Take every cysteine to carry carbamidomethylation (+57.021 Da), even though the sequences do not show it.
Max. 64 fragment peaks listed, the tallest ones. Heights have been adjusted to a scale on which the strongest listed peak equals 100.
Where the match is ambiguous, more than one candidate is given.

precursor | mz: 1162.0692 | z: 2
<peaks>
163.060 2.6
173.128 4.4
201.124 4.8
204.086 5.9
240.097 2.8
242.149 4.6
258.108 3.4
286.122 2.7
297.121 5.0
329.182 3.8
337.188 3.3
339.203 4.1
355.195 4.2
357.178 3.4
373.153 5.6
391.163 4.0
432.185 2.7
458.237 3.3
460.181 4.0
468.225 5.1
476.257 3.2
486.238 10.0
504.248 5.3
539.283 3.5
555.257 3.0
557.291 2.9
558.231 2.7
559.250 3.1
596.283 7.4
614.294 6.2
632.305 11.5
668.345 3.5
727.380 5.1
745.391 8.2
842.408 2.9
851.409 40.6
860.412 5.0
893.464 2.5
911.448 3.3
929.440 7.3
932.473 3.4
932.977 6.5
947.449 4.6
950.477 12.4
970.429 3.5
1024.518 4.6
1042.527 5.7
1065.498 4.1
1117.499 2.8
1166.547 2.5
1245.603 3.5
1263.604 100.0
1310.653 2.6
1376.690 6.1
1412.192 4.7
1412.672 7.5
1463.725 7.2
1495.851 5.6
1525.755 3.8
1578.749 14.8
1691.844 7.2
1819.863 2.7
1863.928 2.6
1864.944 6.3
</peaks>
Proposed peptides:
  ATMSLQIDSIPTDVPSACAAFK	99%
Modifications: only the fixed ones
Monoisotopic mass: 2322.1236 Da
Precursor error: +0.1 ppm
Share of listed intensity explained: 74%
Species: Psylliodes chrysocephalus
Precursor neutral mass: 2322.124 Da
Order not fixed by the main ion series: A1-S4, P15-A17, C18-K22
Matched peaks:
1263.604: y12
851.409: y8
1578.749: y15
950.477: y9
632.305: b6
486.238: b5-H2O
745.391: b7
596.283: y5
929.440: b9-H2O
1691.844: y16
1463.725: y14
614.294: b6-H2O
1376.690: y13
1042.527: b10-H2O
373.153: b4-H2O
504.248: b5
727.380: b7-H2O
860.412: b8
201.124: int SL
242.149: int LQ
947.449: b9
173.128: int SL-CO
355.195: int VPSA
1065.498: y10
391.163: b4
329.182: int SLQ
1245.603: y12-H2O
357.178: int QID
932.473: y9-H2O
476.257: a5
842.408: b8-H2O
286.122: b3-H2O
558.231: int PSACAA
1819.863: y17
1166.547: y11

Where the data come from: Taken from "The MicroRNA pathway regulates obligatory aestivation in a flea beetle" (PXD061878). Sample from Psylliodes chrysocephalus. Recorded for this sample: material: whole body, adult females (pool of 4). The proteins were cleaved with trypsin. Peptides were fragmented with HCD and the spectra were recorded on Q Exactive.